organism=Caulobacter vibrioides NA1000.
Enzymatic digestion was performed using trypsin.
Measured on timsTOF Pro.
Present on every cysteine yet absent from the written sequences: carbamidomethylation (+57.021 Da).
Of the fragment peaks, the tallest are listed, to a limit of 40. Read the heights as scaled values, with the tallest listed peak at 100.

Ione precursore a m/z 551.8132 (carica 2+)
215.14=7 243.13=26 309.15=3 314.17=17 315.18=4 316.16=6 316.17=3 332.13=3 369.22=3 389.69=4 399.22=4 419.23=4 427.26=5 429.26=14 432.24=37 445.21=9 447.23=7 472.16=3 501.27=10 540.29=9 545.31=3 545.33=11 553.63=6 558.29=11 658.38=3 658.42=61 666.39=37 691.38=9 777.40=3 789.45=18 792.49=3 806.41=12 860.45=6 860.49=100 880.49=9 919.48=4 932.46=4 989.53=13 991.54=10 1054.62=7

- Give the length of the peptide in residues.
  The peptide has 10 residues.

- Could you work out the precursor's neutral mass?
  The value is 1101.612 Da, the product of (m/z − 1.00728) and 2.

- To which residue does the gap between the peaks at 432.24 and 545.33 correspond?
  The peaks are 113.09 apart, matching leucine or isoleucine (L/I) with residue mass 113.08.

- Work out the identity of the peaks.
  432.24 = y4 | 545.33 = y5 | 658.42 = y6 | 789.45 = y7 | 860.49 = y8 | 989.53 = y9 | 243.13 = b2 | 314.17 = b3 | 445.21 = b4 | 558.29 = b5 | 540.29 = b5-H2O | 215.14 = a2 | 399.22 = internal-LVAD | 429.26 = internal-AMLL

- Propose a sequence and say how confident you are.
  1) LEAMLLVADK	confident, 99%